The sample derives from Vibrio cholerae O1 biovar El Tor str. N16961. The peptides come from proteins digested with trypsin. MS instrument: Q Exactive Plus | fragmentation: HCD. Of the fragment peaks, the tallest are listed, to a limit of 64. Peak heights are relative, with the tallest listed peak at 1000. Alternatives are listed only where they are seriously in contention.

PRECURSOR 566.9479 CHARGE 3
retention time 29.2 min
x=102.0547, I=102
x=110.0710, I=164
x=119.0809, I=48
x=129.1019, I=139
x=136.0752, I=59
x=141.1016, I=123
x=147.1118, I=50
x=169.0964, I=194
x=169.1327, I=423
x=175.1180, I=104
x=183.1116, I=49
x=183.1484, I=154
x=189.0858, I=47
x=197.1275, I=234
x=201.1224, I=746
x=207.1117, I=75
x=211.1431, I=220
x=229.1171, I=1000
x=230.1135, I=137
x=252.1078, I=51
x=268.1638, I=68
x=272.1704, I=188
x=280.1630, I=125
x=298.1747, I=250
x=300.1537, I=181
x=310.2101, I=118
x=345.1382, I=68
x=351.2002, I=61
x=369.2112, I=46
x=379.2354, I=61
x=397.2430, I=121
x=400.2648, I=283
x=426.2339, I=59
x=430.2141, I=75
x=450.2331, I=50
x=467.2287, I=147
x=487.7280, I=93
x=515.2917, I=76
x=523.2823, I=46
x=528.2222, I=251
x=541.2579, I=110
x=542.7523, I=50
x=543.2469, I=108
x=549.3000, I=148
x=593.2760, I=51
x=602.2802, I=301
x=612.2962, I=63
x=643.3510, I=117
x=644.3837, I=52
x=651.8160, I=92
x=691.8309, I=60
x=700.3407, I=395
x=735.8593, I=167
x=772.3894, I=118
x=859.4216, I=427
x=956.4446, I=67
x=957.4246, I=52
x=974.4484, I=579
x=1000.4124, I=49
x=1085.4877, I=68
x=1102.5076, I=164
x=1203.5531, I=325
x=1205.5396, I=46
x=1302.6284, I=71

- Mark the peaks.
  y1 +R = 175.1180; y2 +P = 272.1704; y3 +K = 400.2648; y4 +D = 515.2917; y5 +Q = 643.3510; y6 +E = 772.3894; y7 +S = 859.4216; y7++ = 430.2141; y8 +N(+0.98) = 974.4484; y8++ = 487.7280; y9 +Q = 1102.5076; y10 +T = 1203.5531; y10++ = 602.2802; y11 +V = 1302.6284; y11++ = 651.8160; y12++ +P = 700.3407; y12+++ = 467.2287; y13++ +A = 735.8593; b2 +VE = 229.1171; b3 +A = 300.1537; y8-H2O = 956.4446; y8-NH3 = 957.4246; y9-NH3 = 1085.4877; y9-H2O++ = 542.7523; y9-NH3++ = 543.2469; y10-H2O++ = 593.2760; y12-NH3++ = 691.8309; a2 = 201.1224; internal AP-CO = 141.1016; internal AP = 169.0964; internal PV-CO = 169.1327; internal PV = 197.1275; internal TQ = 230.1135; internal APV = 268.1638; internal PVT-H2O = 280.1630; internal PVT = 298.1747; internal TQN(+0.98) = 345.1382; internal APVT = 369.2112; internal PVTQ = 426.2339; internal PVTQN(+0.98) = 541.2579; imm. E = 102.0547

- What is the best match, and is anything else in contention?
  VEAPVTQN(+0.98)SEQDKPR (0.99)